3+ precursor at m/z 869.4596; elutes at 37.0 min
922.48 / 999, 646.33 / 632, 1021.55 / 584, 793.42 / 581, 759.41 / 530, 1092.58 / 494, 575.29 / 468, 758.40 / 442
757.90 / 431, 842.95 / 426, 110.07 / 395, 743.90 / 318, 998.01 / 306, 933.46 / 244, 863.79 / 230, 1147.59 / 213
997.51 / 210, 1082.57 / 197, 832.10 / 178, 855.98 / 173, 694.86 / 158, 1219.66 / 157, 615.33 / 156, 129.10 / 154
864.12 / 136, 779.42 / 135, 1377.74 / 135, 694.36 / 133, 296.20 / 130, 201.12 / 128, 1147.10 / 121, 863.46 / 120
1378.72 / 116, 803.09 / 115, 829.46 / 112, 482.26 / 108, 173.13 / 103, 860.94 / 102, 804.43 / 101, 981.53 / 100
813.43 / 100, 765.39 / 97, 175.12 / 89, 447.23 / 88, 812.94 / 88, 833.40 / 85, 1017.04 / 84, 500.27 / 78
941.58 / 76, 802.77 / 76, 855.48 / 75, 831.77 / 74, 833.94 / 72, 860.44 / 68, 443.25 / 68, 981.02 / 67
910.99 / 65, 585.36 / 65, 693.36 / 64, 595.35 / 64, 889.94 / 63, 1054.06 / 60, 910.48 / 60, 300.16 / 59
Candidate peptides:
#1 LSIEGLKSLYDTGHAVYLAGAGNTR (confident)
Modified residues: none; Cleavages seen: 17 of 24; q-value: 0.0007; Residues the ladder does not order: L1-S2, I3-E4, Y10-D11, T12-G13, G20-A21, G22-T24
Fragment matches: 110.07 is imm H, 173.13 is a2, 175.12 is y1, 201.12 is b2, 296.20 is b3-18, 300.16 is internal IEG, 443.25 is b4, 447.23 is y4, 482.26 is b5-18, 500.27 is b5, 575.29 is y6, 595.35 is b6-18, 615.33 is y12(2+), 646.33 is y7, 694.36 is y14(2+), 694.86 is y14(2+) isotope, 757.90 is b14(2+), 758.40 is b14(2+) isotope, 759.41 is y8, 793.42 is b15(2+), 833.40 is y16(2+), 833.94 is b16-18(2+), 842.95 is b16(2+), 863.46 is parent-18(3+), 863.79 is parent-17(3+), 889.94 is y17(2+), 922.48 is y9, 933.46 is y18(2+), 941.58 is b9, 981.02 is b18(2+), 981.53 is b18(2+) isotope, 997.51 is y19(2+), 998.01 is y19(2+) isotope, 1021.55 is y10, 1054.06 is y20(2+), 1082.57 is y21(2+), 1092.58 is y11, 1219.66 is b11, 1377.74 is b13

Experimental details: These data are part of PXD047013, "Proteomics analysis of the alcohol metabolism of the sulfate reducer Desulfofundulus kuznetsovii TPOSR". Sample origin: Desulfofundulus sp. TPOSR. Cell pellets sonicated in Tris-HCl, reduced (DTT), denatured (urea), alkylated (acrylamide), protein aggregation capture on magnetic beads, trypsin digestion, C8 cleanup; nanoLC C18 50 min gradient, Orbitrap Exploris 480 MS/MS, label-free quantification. Conditions of this sample: strain: TPOSR (DSM 110707); genome: GCF_011393055.1; material: cells; treatment: lactate (20 mM) as electron donor; time: mid-exponential phase. The digest was prepared with trypsin. Instrument: Orbitrap Exploris 480, HCD.